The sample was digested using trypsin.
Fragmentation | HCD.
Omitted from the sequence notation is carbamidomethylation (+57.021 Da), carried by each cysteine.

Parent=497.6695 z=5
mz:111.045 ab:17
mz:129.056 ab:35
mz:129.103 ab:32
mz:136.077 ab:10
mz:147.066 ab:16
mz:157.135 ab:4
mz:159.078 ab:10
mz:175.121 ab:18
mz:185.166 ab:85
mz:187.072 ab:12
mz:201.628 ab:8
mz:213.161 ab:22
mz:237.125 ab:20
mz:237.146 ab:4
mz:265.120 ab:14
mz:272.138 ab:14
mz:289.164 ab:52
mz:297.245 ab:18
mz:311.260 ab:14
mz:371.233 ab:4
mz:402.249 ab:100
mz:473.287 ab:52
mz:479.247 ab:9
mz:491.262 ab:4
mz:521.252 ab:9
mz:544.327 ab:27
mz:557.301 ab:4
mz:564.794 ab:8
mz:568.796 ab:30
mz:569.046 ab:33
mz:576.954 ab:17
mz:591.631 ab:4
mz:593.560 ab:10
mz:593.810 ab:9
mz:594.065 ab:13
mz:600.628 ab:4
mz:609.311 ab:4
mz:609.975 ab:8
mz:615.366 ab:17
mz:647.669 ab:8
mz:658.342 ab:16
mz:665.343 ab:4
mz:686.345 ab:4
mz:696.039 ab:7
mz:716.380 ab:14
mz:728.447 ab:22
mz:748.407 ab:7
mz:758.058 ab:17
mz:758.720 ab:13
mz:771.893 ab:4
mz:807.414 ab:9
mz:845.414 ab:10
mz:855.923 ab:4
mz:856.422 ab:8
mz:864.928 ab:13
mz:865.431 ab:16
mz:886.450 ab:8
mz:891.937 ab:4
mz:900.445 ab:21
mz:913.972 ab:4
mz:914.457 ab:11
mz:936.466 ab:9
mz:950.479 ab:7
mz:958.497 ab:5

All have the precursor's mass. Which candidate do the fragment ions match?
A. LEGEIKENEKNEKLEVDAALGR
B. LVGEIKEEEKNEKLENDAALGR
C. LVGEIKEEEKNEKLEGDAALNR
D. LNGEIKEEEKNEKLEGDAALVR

Choice C (LVGEIKEEEKNEKLEGDAALNR). Count the b and y ions that match: 1 for A, 9 for B, 16 for C and 1 for D.

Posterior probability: 0.99
Matched peaks: y3 at 402.249; a2 at 185.166; y2 at 289.164; y4 at 473.287; y5 at 544.327; b2 at 213.161; y1 at 175.121; y20+++ at 758.058; y17+++ at 658.342; y7 at 716.380; y2-NH3 at 272.138; internal GE at 187.072; y16-NH3++ at 914.457; internal GE-CO at 159.078; y8 at 845.414; y3++ at 201.628; b17+++ at 647.669; y18+++ at 696.039; y9 at 958.497; y16-H2O++ at 913.972; internal EIK at 371.233; y4++ at 237.146; y12++ at 665.343